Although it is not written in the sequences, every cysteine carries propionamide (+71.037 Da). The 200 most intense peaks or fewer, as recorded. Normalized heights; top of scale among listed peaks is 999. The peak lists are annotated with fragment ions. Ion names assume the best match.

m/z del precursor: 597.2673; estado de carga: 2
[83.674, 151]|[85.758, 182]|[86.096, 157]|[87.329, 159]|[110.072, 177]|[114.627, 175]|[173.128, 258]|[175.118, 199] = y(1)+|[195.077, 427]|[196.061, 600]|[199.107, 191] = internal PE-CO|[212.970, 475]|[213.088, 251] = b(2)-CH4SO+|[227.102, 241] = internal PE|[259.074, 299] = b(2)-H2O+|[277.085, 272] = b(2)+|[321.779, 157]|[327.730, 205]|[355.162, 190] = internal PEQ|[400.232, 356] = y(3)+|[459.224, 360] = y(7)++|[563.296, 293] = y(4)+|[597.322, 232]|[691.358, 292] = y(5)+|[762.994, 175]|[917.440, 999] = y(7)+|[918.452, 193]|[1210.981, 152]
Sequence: EM[Oxidation]PEQYPQR, 99%
Modified residues: oxidation on M2; Calculated mass: 1192.5183 Da; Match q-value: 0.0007; Protein's organism: Bos taurus; Observed mass: 1192.520 Da; Order taken from the database: E1-M2, P3-E4, P7-Q8

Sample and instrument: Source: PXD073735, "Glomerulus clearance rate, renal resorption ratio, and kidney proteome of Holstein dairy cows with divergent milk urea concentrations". Sample source (organism): Bos taurus. Sample details: strain: German Holstein; material: kidney cortex and medulla; medium: total mixed ration, 15% crude protein. Digested with trypsin. Data were collected on Q Exactive HF.